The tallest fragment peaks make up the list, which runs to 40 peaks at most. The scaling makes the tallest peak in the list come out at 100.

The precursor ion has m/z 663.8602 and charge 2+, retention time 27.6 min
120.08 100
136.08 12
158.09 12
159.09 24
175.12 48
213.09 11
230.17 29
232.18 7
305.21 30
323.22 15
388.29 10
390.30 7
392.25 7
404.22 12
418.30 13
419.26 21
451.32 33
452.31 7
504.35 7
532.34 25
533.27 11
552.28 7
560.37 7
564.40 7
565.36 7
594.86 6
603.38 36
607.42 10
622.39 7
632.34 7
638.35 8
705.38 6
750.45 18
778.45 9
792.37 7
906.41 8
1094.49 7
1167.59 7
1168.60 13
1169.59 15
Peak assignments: 175.12: y1 +R, 418.30: b1 +[TMTpro]-I, 158.09: y1-NH3, 390.30: a1, 120.08: imm(F), 159.09: imm(W), 305.21: cleaved tag
Rank 1: [TMTpro]-ITWFANDR - high
Modifications: a TMTpro tag on the N-terminus
Molecular formula: C55[13C]7H92N14[15N]2O16
Theoretical neutral mass: 1325.7053 Da
Mass error: +0.4 ppm
Intensity explained: 37%
Cleavages seen: 2 of 7
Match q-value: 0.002
Species: Mus musculus
Neutral mass: 1325.706 Da
Stretches of unproven order: T2-D7

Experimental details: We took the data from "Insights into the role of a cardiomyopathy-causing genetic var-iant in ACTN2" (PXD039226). Organism: Mus musculus. E15.5 ventricular samples prepared and TMTpro 16-plex labelled with the EasyPep mini MS sample prep kit; LC-MS/MS on a Q Exactive HF; Proteome Discoverer 2.2 search against UniProt at 5% FDR. Sample details: strain: C57BL/6J; material: embryonic heart ventricle; time: embryonic day 15.5; multiplexed genotypes: wild type and homozygous Actn2 p.Met228Thr (6 each). Proteolysis was carried out with trypsin. Run on Q Exactive HF.